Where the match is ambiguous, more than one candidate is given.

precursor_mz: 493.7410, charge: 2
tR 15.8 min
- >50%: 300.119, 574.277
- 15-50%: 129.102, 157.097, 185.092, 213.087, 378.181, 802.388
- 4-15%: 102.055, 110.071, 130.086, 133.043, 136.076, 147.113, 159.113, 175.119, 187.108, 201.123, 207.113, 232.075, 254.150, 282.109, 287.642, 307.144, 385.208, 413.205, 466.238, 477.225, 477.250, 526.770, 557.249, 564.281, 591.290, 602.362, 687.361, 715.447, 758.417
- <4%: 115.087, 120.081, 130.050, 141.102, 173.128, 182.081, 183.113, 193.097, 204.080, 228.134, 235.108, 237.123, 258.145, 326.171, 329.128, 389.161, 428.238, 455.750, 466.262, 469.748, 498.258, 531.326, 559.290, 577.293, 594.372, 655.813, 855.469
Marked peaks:
- imm(C(cam)), 133.043
- a2, 157.097
- y1, 175.119
- b2, 185.092
- int AC(+57.02)-CO, 204.080
- int PD, 213.087
- int AC(+57.02), 232.075
- b3-H2O, 282.109
- y5^2+, 287.642
- b3, 300.119
- int PDI, 326.171
- int PAC(+57.02), 329.128
- a4, 385.208
- y3-NH3, 389.161
- b4, 413.205
- y4, 477.225
- y5-NH3, 557.249
- y5, 574.277
- y6, 687.361
- y7, 802.388
What it could be:
#1 SPDIPAC(+57.02)AR - 0.99
Mods: carbamidomethylation on C7; Formula: C40H67N13O14S; Calculated mass: 985.4651 Da; Precursor error: +2.4 ppm; Bond coverage: 5 of 8; Neutral mass: 985.467 Da; Termini: one end was not made by the enzyme

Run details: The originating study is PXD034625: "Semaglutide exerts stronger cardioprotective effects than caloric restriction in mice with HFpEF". Sampled organism(s): Mus musculus. The sample: material: blood plasma. Enzyme used for proteolysis: trypsin. Acquired with HCD fragmentation.